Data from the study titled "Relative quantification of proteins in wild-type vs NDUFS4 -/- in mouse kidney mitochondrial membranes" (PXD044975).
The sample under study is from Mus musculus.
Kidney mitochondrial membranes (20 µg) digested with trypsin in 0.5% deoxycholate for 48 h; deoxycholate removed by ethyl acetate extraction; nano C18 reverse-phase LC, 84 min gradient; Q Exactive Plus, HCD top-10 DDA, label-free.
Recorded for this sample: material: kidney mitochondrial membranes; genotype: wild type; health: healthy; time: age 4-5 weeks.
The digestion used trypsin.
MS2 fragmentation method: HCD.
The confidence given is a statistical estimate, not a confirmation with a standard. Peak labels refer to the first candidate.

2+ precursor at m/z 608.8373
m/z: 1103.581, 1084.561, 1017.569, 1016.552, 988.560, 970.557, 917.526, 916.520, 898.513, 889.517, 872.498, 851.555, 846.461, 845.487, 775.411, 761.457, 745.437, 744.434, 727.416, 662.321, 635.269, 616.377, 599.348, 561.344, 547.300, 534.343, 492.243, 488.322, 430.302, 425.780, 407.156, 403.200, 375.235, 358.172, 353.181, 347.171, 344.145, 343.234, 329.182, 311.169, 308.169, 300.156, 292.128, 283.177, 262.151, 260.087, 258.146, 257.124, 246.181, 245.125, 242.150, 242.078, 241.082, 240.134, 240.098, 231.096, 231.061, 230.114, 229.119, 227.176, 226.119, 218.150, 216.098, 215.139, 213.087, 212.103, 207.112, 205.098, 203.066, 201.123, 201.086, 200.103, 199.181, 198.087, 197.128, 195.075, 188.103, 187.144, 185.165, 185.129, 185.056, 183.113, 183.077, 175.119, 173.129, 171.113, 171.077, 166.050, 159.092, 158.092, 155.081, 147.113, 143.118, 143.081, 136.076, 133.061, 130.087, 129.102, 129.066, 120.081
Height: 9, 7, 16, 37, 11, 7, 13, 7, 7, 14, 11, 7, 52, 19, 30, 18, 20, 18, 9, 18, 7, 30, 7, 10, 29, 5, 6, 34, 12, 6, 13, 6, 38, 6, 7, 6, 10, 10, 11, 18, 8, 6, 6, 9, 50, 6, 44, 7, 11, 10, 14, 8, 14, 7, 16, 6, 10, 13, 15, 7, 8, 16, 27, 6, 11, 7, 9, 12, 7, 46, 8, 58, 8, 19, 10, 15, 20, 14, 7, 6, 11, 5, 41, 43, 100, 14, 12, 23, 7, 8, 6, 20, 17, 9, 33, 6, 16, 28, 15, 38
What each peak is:
mz,ion
158.092,y1-NH3
159.092,immonium W
173.129,a2
175.119,y1
183.113,b2-H2O
201.123,b2
240.134,b3-H2O
242.150,internal GLA
245.125,y2-NH3
258.146,b3
262.151,y2
300.156,internal ALD
547.300,y4
662.321,y5
775.411,y6
1016.552,y9
Assignment: SLGLALDWVSR (prob. 99%)
Mods: none; Theoretical neutral mass: 1215.6612 Da; Precursor mass error: -0.9 ppm; Backbone bonds with an ion: 7 of 10; Organism: Mus musculus; Precursor neutral mass: 1215.660 Da; Termini: one end was not made by the enzyme